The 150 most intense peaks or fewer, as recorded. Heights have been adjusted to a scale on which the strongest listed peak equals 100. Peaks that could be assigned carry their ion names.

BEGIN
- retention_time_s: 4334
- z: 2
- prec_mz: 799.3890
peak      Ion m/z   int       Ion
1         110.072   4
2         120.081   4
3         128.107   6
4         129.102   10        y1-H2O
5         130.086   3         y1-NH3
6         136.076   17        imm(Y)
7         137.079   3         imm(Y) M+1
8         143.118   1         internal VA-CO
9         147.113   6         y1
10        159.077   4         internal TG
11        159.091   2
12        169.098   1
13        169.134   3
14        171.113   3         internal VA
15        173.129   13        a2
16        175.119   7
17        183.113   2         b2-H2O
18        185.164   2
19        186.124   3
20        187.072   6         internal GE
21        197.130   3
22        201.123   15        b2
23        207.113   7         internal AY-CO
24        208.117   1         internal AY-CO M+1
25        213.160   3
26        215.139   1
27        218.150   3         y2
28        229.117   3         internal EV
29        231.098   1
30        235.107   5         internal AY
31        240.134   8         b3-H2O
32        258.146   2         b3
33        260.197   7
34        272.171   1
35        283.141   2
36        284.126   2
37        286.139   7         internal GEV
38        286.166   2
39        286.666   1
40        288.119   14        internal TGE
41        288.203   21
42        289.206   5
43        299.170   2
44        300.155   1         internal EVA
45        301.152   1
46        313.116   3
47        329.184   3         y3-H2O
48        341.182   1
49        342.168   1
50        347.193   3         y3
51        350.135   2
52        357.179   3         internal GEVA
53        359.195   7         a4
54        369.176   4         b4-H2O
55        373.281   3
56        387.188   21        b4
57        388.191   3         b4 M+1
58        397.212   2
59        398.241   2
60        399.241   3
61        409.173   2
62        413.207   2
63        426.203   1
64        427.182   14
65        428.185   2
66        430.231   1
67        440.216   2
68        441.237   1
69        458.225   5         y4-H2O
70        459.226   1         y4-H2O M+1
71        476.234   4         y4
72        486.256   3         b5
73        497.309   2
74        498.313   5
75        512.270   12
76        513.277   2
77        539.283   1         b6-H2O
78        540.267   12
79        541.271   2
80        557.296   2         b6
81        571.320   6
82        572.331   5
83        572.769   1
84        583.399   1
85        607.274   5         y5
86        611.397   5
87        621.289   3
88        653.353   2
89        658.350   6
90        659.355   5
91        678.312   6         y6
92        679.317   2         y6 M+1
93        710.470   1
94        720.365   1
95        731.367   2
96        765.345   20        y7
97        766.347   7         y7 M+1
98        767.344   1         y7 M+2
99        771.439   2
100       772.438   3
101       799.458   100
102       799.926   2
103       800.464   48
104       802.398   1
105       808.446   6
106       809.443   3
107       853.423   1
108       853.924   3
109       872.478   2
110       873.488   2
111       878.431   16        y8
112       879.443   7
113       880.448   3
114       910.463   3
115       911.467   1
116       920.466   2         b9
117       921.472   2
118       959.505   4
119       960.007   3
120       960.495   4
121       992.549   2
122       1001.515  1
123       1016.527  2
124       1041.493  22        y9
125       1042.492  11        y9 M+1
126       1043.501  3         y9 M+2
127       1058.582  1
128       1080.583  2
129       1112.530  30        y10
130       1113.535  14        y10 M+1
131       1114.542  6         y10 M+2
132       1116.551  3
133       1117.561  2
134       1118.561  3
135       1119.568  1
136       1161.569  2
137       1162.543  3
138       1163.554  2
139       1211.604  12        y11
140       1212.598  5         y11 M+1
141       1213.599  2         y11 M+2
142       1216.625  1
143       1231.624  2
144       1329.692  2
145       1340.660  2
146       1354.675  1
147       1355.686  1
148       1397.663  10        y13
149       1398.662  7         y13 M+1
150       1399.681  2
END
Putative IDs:
* VTGEVAYLSAMEEAK (99%)
Share of listed intensity explained: 46%
Bond coverage: 13 of 14
Protein match: DNA-directed RNA polymerase subunit beta (rpoB, A0ABX6EIZ4)
Location: 611-625

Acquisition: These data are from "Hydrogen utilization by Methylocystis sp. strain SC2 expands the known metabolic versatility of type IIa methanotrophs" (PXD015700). Species sampled: Methylocystis hydrogenophila. Sample conditions: strain: SC2; material: cells. Cleaved with trypsin. Spectrometer: Q Exactive.